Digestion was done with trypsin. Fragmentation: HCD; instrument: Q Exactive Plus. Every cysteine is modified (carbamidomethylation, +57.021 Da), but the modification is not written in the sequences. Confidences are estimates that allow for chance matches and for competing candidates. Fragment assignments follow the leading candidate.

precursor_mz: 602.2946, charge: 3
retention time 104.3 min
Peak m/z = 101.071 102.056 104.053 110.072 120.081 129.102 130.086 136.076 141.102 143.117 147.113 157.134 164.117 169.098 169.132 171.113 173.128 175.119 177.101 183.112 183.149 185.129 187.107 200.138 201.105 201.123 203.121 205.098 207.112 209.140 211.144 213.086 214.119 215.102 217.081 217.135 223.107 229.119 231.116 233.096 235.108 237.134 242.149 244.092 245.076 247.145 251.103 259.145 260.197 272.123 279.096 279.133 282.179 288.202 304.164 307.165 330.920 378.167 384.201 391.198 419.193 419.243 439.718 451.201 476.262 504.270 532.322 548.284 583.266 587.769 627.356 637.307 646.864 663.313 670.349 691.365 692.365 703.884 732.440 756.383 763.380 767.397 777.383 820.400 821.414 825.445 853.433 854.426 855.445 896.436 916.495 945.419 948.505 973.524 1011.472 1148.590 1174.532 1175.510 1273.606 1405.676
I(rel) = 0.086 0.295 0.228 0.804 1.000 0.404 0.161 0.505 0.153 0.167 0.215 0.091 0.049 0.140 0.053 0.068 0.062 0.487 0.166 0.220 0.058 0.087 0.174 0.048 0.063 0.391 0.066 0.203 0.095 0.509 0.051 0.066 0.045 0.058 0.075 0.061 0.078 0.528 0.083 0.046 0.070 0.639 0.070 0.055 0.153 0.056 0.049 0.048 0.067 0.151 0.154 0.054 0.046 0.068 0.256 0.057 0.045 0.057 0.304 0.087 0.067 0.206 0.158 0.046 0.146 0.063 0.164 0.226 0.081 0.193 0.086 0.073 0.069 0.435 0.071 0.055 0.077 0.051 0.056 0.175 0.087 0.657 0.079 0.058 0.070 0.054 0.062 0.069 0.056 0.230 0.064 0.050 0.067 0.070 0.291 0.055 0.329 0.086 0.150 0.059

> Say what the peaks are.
{"175.119": "y1", "203.121": "y3^2", "476.262": "y4", "307.165": "y5^2", "670.349": "y6", "767.397": "y7", "384.201": "y7^2", "896.436": "y8", "1011.472": "y9", "1174.532": "y10", "587.769": "y10^2", "1273.606": "y11", "637.307": "y11^2", "229.119": "b2", "439.718": "y8-H2O^2", "201.123": "a2", "143.117": "int(AV-CO)", "171.113": "int(AV)", "177.101": "int(GF-CO)", "187.107": "int(DV-CO)", "205.098": "int(GF)", "215.102": "int(DV)", "217.081": "int(DE-CO)", "231.116": "int(VM)", "245.076": "int(DE)", "247.145": "int(FV)", "251.103": "int(YD-CO)", "272.123": "int(DVG)", "279.096": "int(YD)", "304.164": "int(VGF)", "378.167": "int(VYD)", "419.193": "int(DVGF)", "102.056": "Imm-E", "104.053": "Imm-M", "110.072": "Imm-H", "120.081": "Imm-F", "136.076": "Imm-Y"}

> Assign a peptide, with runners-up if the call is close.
{"IDVGFVYDEPGHAVMR": "99%"}

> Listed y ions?
y1, y3, y4, y5, y6, y7, y8, y9, y10 and y11.

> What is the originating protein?
Myoferlin (MYOF, Q9NZM1), residues 282 to 297.

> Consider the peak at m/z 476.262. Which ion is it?
The identity of the m/z 476.262 peak is y4: the last 4 residues (AVMR), charge 1+.

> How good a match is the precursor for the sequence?
Computed m/z 602.2944, giving +0.3 ppm error.